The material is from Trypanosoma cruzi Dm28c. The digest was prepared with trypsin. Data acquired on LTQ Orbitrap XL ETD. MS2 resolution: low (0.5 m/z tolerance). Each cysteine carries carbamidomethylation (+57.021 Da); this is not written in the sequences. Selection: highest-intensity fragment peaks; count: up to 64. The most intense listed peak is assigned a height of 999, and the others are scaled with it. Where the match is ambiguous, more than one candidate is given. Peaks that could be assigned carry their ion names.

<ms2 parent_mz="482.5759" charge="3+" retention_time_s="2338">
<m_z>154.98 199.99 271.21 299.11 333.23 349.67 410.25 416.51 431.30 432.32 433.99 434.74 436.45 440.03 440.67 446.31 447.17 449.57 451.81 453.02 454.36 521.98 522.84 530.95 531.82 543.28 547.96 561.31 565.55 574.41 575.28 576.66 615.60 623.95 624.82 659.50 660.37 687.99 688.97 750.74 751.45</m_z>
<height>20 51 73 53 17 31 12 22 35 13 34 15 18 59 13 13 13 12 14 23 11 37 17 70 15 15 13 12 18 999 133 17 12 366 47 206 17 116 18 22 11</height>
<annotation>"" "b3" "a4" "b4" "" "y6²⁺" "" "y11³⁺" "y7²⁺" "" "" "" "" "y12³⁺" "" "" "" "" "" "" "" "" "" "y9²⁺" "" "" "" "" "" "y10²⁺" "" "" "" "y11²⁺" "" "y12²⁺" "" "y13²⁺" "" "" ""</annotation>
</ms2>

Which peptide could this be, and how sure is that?
AGAVSQAYHDLASR [very high, 99%]

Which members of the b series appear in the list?
b3 and b4.

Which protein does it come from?
Ribosomal L18ae/LX protein domain (ECC02_006405, A0A7J6Y2F1), residues 166 to 179 (shared; other genes: 3).

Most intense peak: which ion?
m/z 574.41 is y10²⁺: the last 10 residues (SQAYHDLASR), charge 2+.

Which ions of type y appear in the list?
y6, y7, y9, y10, y11, y12 and y13.